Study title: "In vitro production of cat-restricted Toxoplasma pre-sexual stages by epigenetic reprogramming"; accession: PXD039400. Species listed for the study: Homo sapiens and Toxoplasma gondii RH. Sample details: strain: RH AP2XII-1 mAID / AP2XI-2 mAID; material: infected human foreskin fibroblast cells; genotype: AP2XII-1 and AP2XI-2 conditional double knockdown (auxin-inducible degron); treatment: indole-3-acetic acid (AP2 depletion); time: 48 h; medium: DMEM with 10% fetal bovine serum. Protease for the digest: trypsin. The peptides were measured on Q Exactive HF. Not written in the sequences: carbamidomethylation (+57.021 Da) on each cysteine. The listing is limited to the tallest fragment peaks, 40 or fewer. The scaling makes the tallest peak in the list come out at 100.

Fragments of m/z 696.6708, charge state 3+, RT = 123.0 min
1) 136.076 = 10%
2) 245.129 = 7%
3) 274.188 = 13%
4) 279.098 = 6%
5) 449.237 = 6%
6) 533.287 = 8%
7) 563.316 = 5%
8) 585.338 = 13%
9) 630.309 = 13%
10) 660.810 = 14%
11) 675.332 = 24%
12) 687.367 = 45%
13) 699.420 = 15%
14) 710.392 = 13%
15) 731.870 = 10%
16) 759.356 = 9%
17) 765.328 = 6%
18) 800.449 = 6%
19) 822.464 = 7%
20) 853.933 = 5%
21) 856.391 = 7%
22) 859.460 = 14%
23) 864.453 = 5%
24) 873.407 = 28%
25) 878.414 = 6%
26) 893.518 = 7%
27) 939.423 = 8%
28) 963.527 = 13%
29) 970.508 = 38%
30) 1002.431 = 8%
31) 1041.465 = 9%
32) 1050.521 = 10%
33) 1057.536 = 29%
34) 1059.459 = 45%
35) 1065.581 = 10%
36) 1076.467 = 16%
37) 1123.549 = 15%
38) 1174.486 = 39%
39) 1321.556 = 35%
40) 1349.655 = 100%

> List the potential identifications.
1. AYM(ox)PFLPECYSKPVDVR: very strong

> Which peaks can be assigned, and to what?
274.188 y2; 585.338 y5; 963.527 y8; 1123.549 y9; 1349.655 y11; 675.332 y11^2+; 731.870 y12^2+; 853.933 y14^2+; 765.328 internal PECYSK; 136.076 imm Y

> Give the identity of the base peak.
The peak at m/z 1349.655 is y11: the last 11 residues (PECYSKPVDVR), charge 1+.

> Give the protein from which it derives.
Uncharacterized protein (BN1205_008890, B9PVN7, Toxoplasma gondii), residues 125 to 141.

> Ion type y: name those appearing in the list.
y2, y5, y8, y9, y11, y12 and y14.